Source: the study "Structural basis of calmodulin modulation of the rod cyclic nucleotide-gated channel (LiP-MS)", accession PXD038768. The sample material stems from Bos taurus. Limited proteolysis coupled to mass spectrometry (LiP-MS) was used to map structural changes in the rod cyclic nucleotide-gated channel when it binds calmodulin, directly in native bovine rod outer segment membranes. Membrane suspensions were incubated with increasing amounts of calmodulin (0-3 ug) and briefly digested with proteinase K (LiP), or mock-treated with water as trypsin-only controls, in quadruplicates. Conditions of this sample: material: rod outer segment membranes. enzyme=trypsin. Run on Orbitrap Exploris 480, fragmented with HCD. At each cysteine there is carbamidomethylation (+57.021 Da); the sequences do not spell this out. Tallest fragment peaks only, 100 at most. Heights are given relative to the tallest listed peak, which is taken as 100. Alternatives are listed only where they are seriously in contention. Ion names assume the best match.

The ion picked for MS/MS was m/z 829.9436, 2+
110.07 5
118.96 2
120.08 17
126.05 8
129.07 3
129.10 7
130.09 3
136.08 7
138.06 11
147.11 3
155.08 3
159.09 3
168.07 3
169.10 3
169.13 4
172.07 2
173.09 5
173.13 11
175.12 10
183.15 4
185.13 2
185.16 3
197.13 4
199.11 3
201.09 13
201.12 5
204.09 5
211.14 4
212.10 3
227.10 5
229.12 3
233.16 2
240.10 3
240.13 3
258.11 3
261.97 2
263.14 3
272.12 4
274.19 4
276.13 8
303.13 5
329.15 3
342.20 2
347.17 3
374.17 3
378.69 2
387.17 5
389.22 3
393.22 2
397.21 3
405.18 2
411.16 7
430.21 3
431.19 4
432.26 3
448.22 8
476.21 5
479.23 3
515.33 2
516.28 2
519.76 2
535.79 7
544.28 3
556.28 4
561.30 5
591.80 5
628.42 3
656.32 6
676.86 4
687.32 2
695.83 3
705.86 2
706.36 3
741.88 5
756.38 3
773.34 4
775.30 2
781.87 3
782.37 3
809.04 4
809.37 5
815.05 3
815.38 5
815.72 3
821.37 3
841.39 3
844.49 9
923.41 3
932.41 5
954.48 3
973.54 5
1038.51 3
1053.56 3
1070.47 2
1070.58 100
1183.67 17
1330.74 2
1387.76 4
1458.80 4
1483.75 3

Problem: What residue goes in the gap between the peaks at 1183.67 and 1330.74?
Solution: Delta = 147.07; match: phenylalanine (F) (residue mass 147.07).

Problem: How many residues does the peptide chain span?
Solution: 15 residues long.

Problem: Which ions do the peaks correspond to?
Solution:
175.12	y1 +R
515.33	y4 +LNL
628.42	y5 +L
844.49	y7 +SE
973.54	y8 +E
1070.58	y9 +P
535.79	y9^2+
1183.67	y10 +L
1330.74	y11 +F
1387.76	y12 +G
1458.80	y13 +A
201.09	b2 +AE
272.12	b3 +A
329.15	b4 +G
476.21	b5 +F
1053.56	y9-NH3
173.09	a2
448.22	a5
129.07	int AG
183.15	int LP-CO
199.11	int PE-CO
211.14	int LP
227.10	int PE
240.10	int EAG-H2O
258.11	int EAG
276.13	int AGF
389.22	int AGFL
405.18	int EAGF
120.08	immonium F

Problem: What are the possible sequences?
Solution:
  AEAGFLPESELLNLR, 99%

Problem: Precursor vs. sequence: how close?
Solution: Calculated m/z: 829.9410; error: +3.1 ppm.